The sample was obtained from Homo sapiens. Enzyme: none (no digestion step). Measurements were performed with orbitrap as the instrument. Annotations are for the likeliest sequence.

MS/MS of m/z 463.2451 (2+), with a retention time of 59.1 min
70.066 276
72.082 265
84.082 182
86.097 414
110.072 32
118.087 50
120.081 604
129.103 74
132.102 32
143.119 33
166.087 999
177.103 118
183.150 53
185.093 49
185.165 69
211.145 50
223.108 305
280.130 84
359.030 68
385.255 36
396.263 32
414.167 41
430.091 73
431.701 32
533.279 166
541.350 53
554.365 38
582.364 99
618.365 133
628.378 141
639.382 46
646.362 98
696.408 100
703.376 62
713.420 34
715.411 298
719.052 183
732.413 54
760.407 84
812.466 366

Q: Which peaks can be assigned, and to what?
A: 166.087 y1 | 223.108 y2 | 280.130 y3 | 533.279 b5 | 646.362 b6 | 703.376 b7 | 760.407 b8 | 582.364 b6-CH4SO | 639.382 b7-CH4SO | 696.408 b8-CH4SO | 618.365 a6 | 732.413 a8 | 84.082 immonium K-NH3 | 86.097 immonium L/I | 120.081 immonium F

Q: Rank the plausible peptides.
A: KM[+15.9949]LSGIGGF
Conf.: very strong
Lower-ranked matches: none close
Another precursor seems to contribute: LPSSGVPRL, 2+, precursor 463.28. Ions: 132.102 y1 | 211.145 b2 | 385.255 y3 | 541.350 y5 | 628.378 y6 | 715.411 y7 | 812.466 y8